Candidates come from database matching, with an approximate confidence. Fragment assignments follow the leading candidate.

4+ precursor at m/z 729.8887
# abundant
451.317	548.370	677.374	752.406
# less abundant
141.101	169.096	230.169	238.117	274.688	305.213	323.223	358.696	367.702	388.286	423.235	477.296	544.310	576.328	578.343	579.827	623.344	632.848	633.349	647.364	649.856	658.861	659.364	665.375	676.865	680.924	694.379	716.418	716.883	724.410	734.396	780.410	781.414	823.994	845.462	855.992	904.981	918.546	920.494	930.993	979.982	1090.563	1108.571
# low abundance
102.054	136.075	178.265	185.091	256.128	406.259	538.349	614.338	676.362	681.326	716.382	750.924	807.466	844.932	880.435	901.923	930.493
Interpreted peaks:
451.317,y1 +K[+304.2071]
548.370,y2 +P
274.688,y2++
918.546,y6
716.418,y10++
904.981,y13++ +PLS[+79.9663]
406.259,b1 +[+304.2071]-T
477.296,b2 +A
578.343,b3 +T
665.375,b4 +S
752.406,b5 +S
920.494,b7 +PA
1108.571,b9 +ST
750.924,y11-H3PO4++
807.466,y12-H3PO4++
855.992,y13-H3PO4++
647.364,b4-H2O
734.396,b5-H2O
1090.563,b9-H2O
724.410,a5
141.101,int PA-CO
169.096,int PA
185.091,int SP
238.117,int SPA-H2O
256.128,int SPA
305.213,whole tag
Sequences that fit:
  [+304.2071]-TATSSPASTPLS[+79.9663]PM[+15.9949]RLPATTPK[+304.2071] (confidence 95%)
Modified residues: a TMTpro tag on the N-terminus, phosphorylation on S12, oxidation on M14 and a TMTpro tag on K22
Mass error: -2.3 ppm
Bond coverage: 11 of 21
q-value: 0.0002
Order taken from the database: P6-A7, S8-T9, P10-S12, P13-L16, P17-T20

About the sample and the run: Conditions of this sample: fraction: 5. Digestion of the proteins employed trypsin. The fragments were produced by HCD.